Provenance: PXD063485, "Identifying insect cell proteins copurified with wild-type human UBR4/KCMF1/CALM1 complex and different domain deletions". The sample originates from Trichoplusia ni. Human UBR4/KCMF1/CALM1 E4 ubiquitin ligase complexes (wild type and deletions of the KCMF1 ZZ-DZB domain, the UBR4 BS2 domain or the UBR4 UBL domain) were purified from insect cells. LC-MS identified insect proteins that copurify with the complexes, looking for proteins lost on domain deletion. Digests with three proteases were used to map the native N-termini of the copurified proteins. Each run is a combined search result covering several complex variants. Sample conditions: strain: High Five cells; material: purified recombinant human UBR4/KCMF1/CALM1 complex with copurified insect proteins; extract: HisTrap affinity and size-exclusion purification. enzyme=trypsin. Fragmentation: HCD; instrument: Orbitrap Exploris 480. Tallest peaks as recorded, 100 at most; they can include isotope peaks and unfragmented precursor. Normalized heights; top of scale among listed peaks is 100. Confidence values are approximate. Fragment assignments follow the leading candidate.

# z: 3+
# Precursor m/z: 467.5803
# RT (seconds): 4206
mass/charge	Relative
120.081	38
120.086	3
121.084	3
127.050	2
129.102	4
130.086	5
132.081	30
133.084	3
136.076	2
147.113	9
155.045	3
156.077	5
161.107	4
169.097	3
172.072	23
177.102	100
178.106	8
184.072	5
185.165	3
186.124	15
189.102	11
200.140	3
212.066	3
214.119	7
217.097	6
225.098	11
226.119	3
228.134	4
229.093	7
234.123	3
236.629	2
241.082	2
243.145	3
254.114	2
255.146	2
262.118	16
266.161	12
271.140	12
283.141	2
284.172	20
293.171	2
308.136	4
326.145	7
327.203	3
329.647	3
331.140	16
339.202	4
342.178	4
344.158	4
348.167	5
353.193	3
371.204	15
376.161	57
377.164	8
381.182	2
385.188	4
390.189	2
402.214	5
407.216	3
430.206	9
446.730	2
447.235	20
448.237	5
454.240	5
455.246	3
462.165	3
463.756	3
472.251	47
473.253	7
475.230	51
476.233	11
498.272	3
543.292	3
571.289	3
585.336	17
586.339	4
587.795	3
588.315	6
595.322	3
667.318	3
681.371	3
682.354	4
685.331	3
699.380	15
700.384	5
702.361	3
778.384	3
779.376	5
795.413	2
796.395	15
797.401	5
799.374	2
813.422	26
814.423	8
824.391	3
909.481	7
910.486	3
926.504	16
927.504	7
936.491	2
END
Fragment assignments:
| m/z | ion |
|---|---|
| 120.081 | Imm-F |
| 121.084 | Imm-F isotope |
| 129.102 | y1-H2O |
| 130.086 | y1-NH3 |
| 147.113 | y1 |
| 172.072 | internal GN |
| 177.102 | a1 |
| 178.106 | a1 isotope |
| 186.124 | internal NV-CO |
| 200.140 | internal LN-CO |
| 214.119 | internal NV |
| 225.098 | internal SH |
| 228.134 | internal LN |
| 229.093 | internal NN |
| 234.123 | a2 |
| 236.629 | y4 2+ |
| 262.118 | b2 |
| 266.161 | y2-H2O |
| 271.140 | internal GNV |
| 284.172 | y2 |
| 293.171 | y5 2+ |
| 308.136 | internal TSH-H2O |
| 326.145 | internal TSH |
| 327.203 | internal NVL |
| 342.178 | internal LNN |
| 348.167 | a3 |
| 353.193 | y3-H2O |
| 371.204 | y3 |
| 376.161 | b3 |
| 377.164 | b3 isotope |
| 407.216 | y7 2+ |
| 447.235 | a4 |
| 448.237 | a4 isotope |
| 454.240 | y4-H2O |
| 463.756 | y8 2+ |
| 472.251 | y4 |
| 473.253 | y4 isotope |
| 475.230 | b4 |
| 476.233 | b4 isotope |
| 571.289 | b5-NH3 |
| 585.336 | y5 |
| 586.339 | y5 isotope |
| 588.315 | b5 |
| 681.371 | y6-H2O |
| 682.354 | y6-NH3 |
| 685.331 | b6-NH3 |
| 699.380 | y6 |
| 700.384 | y6 isotope |
| 702.361 | b6 |
| 795.413 | y7-H2O |
| 796.395 | y7-NH3 |
| 797.401 | y7-NH3 isotope |
| 799.374 | b7-NH3 |
| 813.422 | y7 |
| 814.423 | y7 isotope |
| 909.481 | y8-NH3 |
| 910.486 | y8-NH3 isotope |
| 926.504 | y8 |
| 927.504 | y8 isotope |
Candidates:
1. (cam)-FGNVLNNLTSHK 75%
2. other 25%